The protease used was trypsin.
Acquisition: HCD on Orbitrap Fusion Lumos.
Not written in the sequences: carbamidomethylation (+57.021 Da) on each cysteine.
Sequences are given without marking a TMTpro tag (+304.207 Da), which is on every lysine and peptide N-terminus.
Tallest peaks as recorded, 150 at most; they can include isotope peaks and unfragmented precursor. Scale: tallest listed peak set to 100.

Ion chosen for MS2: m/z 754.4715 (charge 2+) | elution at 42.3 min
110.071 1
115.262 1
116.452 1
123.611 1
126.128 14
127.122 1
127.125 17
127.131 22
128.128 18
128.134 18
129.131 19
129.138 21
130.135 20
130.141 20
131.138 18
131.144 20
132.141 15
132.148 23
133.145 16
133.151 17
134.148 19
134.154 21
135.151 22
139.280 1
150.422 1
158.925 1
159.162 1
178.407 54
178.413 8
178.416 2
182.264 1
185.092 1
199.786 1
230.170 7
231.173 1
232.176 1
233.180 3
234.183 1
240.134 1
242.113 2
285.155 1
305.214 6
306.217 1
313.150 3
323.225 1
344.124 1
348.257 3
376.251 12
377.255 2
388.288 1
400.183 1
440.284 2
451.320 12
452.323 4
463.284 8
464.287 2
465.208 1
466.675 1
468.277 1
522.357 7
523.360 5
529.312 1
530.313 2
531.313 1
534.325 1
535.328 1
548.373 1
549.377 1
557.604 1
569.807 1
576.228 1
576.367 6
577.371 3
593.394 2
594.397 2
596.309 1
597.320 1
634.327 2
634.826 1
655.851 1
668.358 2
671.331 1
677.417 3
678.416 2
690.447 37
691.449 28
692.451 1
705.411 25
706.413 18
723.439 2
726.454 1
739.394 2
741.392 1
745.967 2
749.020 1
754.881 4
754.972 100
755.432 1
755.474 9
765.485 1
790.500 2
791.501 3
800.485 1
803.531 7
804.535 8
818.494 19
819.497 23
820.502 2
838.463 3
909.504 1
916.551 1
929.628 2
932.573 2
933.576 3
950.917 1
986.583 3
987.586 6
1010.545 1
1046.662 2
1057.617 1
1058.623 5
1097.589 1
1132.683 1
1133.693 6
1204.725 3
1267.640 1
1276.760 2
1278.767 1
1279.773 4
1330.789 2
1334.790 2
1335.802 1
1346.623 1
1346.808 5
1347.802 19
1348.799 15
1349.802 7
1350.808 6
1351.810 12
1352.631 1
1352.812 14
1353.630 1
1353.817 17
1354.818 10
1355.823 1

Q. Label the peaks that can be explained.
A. 451.320 is y1+, 522.357 is y2+, 593.394 is y3+, 690.447 is y4+, 803.531 is y5+, 932.573 is y6+, 1132.683 is y8+, 376.251 is b1+, 463.284 is b2+, 576.367 is b3+, 705.411 is b4+, 818.494 is b5+, 986.583 is b7+, 1057.617 is b8+, 800.485 is b5-H2O+, 348.257 is a1+, 548.373 is a3+, 677.417 is a4+, 790.500 is a5+, 240.134 is internal-PAA, 305.214 is tag ion, 126.128 is reporter, 127.122 is reporter, 127.125 is reporter, 127.131 is reporter, 128.128 is reporter, 128.134 is reporter, 129.131 is reporter, 129.138 is reporter, 130.135 is reporter, 130.141 is reporter, 131.138 is reporter, 131.144 is reporter, 132.141 is reporter, 132.148 is reporter, 133.145 is reporter, 133.151 is reporter, 134.148 is reporter, 134.154 is reporter, 135.151 is reporter, 306.217 is tag ion isotope, 377.255 is b1+ isotope, 452.323 is y1+ isotope, 464.287 is b2+ isotope, 523.360 is y2+ isotope, 577.371 is b3+ isotope, 678.416 is a4+ isotope, 691.449 is y4+ isotope, 692.451 is y4+ 2nd isotope, 706.413 is b4+ isotope

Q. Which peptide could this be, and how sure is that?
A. ASLELPAAK (confidence 0.99)